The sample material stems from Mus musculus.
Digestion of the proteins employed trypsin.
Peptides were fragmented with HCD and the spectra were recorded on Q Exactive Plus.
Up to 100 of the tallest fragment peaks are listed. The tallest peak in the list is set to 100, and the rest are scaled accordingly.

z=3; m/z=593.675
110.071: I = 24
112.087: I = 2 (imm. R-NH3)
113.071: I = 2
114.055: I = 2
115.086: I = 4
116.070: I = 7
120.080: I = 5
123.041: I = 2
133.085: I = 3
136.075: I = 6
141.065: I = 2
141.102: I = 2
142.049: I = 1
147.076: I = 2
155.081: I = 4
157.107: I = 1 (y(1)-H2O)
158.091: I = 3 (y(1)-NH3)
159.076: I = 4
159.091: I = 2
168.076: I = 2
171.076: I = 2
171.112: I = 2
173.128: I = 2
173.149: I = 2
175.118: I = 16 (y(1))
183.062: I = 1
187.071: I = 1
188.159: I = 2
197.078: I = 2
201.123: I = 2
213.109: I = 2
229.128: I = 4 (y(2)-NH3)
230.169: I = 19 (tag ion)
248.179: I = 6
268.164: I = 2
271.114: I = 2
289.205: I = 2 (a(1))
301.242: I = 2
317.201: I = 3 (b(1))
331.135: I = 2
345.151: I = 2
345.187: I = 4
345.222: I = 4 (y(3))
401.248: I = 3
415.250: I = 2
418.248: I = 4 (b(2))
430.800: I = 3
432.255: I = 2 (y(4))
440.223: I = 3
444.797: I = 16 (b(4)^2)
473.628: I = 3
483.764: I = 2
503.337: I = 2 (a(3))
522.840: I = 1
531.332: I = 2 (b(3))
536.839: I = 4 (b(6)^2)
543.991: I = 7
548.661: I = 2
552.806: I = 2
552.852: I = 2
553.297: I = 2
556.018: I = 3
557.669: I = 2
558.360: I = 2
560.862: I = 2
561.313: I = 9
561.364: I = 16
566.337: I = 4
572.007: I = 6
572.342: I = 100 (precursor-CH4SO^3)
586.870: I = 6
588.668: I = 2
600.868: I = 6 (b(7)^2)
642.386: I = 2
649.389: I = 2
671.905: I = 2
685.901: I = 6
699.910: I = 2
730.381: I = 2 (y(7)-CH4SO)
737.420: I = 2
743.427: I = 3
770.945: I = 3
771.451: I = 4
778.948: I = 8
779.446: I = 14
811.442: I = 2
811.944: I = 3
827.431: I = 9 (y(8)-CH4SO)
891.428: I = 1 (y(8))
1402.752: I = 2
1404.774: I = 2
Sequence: (+229.16)-STIK(+229.16)PSQM(+15.99)SVAR (99%)
Modified residues: a TMT 6/10/11-plex tag on the N-terminus, a TMT 6/10/11-plex tag on K4 and oxidation on M8
Chemical formula: C70[13C]8H137N19[15N]2O23S
Matched intensity: 45%
Backbone bonds with an ion: 9 of 11
From protein: PAN2-PAN3 deadenylation complex catalytic subunit Pan2 (Pan2, Q8BGF7)
Location: 997-1008
Organism: Mus musculus
Precursor neutral mass: 1778.003 Da
Stretches of unproven order: P5-S6, V10-A11